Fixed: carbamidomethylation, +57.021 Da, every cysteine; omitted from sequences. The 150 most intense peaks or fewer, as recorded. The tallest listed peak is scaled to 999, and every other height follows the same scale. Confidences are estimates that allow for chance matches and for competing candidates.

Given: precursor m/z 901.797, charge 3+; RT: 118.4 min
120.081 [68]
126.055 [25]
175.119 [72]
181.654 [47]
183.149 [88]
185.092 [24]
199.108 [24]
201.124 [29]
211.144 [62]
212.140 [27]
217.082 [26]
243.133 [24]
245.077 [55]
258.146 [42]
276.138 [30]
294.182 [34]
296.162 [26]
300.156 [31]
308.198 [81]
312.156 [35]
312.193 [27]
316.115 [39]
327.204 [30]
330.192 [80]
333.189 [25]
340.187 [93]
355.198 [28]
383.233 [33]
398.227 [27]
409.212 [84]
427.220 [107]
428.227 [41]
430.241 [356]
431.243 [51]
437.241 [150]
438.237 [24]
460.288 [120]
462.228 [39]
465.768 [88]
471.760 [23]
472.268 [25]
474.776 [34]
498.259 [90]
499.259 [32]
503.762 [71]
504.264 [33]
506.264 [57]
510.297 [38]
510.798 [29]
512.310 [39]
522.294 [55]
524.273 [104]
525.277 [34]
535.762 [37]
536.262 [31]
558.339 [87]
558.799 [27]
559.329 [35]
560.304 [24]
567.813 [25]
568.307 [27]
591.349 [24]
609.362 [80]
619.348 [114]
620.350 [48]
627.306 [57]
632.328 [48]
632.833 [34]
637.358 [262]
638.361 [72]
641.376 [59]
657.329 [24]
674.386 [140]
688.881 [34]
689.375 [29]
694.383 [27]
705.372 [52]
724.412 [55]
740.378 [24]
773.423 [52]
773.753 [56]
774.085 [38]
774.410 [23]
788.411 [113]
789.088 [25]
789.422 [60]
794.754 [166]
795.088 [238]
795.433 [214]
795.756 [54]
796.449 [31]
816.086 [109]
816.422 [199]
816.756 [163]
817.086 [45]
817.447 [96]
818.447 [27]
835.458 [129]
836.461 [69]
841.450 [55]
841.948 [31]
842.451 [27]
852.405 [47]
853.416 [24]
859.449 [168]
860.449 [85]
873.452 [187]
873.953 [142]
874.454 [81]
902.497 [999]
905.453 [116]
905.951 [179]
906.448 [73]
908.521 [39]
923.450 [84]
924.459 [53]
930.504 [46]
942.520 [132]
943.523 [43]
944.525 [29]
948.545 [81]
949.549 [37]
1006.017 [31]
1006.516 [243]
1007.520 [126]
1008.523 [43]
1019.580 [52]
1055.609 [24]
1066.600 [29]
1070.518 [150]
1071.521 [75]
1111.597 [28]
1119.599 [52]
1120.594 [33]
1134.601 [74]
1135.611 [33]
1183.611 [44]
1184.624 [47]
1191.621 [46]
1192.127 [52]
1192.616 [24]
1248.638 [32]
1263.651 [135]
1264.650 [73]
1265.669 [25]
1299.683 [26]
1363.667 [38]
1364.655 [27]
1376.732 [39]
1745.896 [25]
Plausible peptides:
1) SGLPPLESIPTLADEIFAM[Oxidation]M[Oxidation]KPSAR	very high
Formula: C119H195N29O38S2; Monoisotopic mass: 2702.3659 Da; Intensity explained: 36%; Bonds covered: 13 of 24; Observed mass: 2702.369 Da; Residues whose order the peaks leave open: S1-L3, P5-E7, S8-I9, P10-E15, S23-A24
Peaks accounted for:
  175.119 y1
  333.189 y3
  430.241 y4
  558.339 y5
  705.372 y6
  852.405 y7
  923.450 y8
  462.228 y8²⁺
  1070.518 y9
  535.762 y9²⁺
  1183.611 y10
  905.453 y16²⁺
  816.086 y22³⁺
  258.146 b3
  355.198 b4
  694.383 b7
  641.376 y6-CH4SO
  788.411 y7-CH4SO
  859.449 y8-CH4SO
  1006.516 y9-CH4SO
  503.762 y9-CH4SO²⁺
  1119.599 y10-CH4SO
  1248.638 y11-CH4SO
  1363.667 y12-CH4SO
  1745.896 y16-CH4SO
  873.452 y16-CH4SO²⁺
  1299.683 y24-H2O²⁺
  327.204 a4
  120.081 immonium F
  431.243 y4 isotope
  504.264 y9-CH4SO²⁺ isotope
  536.262 y9²⁺ isotope
  816.422 y22³⁺ isotope
  816.756 y22³⁺ 2nd isotope
  817.086 y22³⁺ 3rd isotope
  860.449 y8-CH4SO isotope
  873.953 y16-CH4SO²⁺ isotope
  874.454 y16-CH4SO²⁺ 2nd isotope
  905.951 y16²⁺ isotope
  906.448 y16²⁺ 2nd isotope
  924.459 y8 isotope
  1007.520 y9-CH4SO isotope
  1008.523 y9-CH4SO 2nd isotope
  1071.521 y9 isotope
  1120.594 y10-CH4SO isotope
  1184.624 y10 isotope

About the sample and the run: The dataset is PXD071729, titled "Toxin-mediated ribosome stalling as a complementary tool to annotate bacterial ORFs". The sample originates from Mycobacterium tuberculosis H37Rv. Proteolysis: trypsin. MS instrument: Orbitrap Eclipse.